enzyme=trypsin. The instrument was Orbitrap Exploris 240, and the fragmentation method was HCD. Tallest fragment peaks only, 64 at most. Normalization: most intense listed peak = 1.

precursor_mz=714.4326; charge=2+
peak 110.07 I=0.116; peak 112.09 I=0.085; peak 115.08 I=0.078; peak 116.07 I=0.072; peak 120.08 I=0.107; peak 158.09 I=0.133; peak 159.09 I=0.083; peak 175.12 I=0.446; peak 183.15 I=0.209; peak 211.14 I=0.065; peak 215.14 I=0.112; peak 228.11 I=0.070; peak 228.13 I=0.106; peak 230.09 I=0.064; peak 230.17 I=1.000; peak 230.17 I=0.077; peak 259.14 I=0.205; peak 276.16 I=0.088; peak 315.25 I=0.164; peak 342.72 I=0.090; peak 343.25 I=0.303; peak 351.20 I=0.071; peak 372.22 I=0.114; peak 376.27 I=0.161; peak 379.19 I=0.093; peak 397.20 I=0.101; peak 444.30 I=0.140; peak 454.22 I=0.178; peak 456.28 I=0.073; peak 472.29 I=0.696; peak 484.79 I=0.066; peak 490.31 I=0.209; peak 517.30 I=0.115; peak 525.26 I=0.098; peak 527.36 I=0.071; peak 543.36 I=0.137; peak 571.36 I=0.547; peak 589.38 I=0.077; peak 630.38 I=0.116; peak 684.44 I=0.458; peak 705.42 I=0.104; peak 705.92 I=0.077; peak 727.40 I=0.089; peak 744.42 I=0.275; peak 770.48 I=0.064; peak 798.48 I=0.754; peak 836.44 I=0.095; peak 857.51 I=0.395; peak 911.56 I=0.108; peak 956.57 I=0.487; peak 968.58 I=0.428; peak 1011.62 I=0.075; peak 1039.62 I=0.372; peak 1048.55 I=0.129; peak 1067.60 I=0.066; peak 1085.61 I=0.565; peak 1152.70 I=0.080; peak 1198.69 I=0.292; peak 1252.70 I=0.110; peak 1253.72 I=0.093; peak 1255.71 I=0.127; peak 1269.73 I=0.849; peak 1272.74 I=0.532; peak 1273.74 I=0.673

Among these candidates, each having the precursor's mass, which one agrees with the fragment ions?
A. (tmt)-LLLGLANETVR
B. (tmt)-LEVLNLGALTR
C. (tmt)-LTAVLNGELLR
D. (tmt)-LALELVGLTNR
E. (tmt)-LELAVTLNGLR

B, sequence (tmt)-LEVLNLGALTR. Tally of matched b and y ions: 3 for A, 17 for B, 5 for C, 4 for D and 5 for E.

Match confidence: almost certain
Annotation: 112.09 imm(R-NH3); 158.09 y1-NH3; 175.12 y1; 215.14 LT internal; 228.13 LN internal; 230.17 cleaved tag; 259.14 y2-NH3; 276.16 y2; 315.25 a1; 343.25 b1; 372.22 y3-NH3; 444.30 a2; 472.29 b2; 517.30 y5; 543.36 a3; 571.36 b3; 630.38 y6; 684.44 b4; 705.42 p-H2O(2+); 705.92 p-NH3(2+); 727.40 y7-NH3; 744.42 y7; 770.48 a5; 798.48 b5; 857.51 y8; 911.56 b6; 956.57 y9; 968.58 b7; 1011.62 a8; 1039.62 b8; 1067.60 y10-H2O; 1085.61 y10; 1152.70 b9